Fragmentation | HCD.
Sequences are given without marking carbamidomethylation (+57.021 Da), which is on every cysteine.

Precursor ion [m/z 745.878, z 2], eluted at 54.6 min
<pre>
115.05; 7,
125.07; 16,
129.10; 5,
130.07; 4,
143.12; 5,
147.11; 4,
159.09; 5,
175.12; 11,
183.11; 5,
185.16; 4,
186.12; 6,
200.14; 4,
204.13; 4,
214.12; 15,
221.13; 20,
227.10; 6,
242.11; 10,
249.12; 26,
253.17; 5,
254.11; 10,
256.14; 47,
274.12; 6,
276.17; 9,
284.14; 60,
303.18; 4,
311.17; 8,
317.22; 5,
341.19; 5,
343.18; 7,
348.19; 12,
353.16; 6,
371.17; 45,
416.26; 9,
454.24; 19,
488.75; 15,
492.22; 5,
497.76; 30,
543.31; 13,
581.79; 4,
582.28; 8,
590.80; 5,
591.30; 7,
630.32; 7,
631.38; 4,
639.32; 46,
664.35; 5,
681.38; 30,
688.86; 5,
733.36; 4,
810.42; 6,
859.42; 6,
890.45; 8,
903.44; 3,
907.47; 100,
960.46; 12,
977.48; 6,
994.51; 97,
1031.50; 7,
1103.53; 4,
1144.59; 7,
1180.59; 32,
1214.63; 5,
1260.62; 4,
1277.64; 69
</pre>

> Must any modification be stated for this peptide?
Yes, it bears carbamylation on the N-terminus.

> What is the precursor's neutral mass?
Result 1489.741 Da; calc: (m/z − 1.00728) × 2.

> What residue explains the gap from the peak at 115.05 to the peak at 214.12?
Gap 99.07: valine (V), residue mass 99.07.

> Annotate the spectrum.
* 175.12 = y1
* 303.18 = y2
* 416.26 = y3
* 681.38 = y5
* 810.42 = y6
* 907.47 = y7
* 454.24 = y7++
* 994.51 = y8
* 497.76 = y8++
* 1180.59 = y9
* 590.80 = y9++
* 1277.64 = y10
* 639.32 = y10++
* 688.86 = y11++
* 115.05 = b1
* 214.12 = b2
* 311.17 = b3
* 664.35 = y5-NH3
* 890.45 = y7-NH3
* 977.48 = y8-NH3
* 488.75 = y8-H2O++
* 581.79 = y9-H2O++
* 582.28 = y9-NH3++
* 1260.62 = y10-NH3
* 630.32 = y10-H2O++
* 186.12 = a2
* 227.10 = int(PE)
* 256.14 = int(PW-CO)
* 274.12 = int(WS)
* 284.14 = int(PW)
* 353.16 = int(PWS-H2O)
* 371.17 = int(PWS)
* 492.22 = int(PEHQ)
* 733.36 = int(PEHQLQ)
* 159.09 = immonium W
* 591.30 = y9++ 13C

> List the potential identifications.
#1 (carb)-AVPWSPEHQLQR (confident)

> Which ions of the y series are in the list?
y1, y2, y3, y5, y6, y7, y8, y9, y10 and y11.